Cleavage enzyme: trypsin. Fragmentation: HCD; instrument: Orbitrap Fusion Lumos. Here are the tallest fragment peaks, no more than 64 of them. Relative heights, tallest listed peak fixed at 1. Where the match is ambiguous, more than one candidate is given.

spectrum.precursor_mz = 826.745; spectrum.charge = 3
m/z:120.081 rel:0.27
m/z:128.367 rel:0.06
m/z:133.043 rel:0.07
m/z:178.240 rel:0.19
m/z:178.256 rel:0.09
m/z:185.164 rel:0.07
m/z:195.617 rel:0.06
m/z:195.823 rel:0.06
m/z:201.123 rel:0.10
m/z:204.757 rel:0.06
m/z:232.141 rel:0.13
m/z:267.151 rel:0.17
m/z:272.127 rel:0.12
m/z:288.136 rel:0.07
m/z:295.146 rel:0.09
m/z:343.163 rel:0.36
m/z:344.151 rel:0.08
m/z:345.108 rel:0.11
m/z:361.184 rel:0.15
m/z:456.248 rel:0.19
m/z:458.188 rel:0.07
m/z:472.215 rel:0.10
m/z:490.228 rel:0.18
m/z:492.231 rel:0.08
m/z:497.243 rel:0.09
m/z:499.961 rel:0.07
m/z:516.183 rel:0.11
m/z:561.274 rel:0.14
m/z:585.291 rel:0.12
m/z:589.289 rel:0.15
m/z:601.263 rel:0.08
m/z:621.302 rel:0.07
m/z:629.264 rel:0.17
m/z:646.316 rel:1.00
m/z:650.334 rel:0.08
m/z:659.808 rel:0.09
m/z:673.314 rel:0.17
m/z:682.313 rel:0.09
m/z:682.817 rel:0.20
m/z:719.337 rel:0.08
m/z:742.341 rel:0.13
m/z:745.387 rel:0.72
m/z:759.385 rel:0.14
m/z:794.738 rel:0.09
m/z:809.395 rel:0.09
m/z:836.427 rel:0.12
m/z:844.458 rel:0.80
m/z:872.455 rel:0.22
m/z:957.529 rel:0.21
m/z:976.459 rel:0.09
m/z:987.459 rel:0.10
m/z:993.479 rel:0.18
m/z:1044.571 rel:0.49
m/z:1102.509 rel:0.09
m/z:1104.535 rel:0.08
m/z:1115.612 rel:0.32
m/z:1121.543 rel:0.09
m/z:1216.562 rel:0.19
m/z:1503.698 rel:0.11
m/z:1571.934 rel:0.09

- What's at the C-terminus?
  R, that is, arginine.

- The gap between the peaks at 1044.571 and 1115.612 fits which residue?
  The distance between the peaks is 71.041, which fits the residue mass of alanine (A), 71.037.

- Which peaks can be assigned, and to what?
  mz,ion
232.141,y2
361.184,y3
490.228,y4
589.289,y5
295.146,y5^2+
646.316,y6
745.387,y7
844.458,y8
957.529,y9
1044.571,y10
1115.612,y11
1104.535,y20^2+
759.385,b7
872.455,b8
1102.509,b10
1216.562,b11
344.151,y3-NH3
472.215,y4-H2O
516.183,b5-NH3
629.264,b6-NH3
742.341,b7-NH3
1503.698,b14-H2O
201.123,internal SI
345.108,internal DDN
458.188,internal LDDN
120.081,immonium F

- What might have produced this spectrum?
  QAADM(+15.99)ILLDDNFASIVVGVEEGR
P(correct): 99%
Could also be: none close

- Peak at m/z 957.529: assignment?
  The ion y9 gives the peak at m/z 957.529; it corresponds to the last 9 residues (IVVGVEEGR), charge 1+.

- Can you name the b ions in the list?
  b7, b8, b10 and b11.

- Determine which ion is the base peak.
  The signal at m/z 646.316 is annotated y6: the last 6 residues (GVEEGR), charge 1+.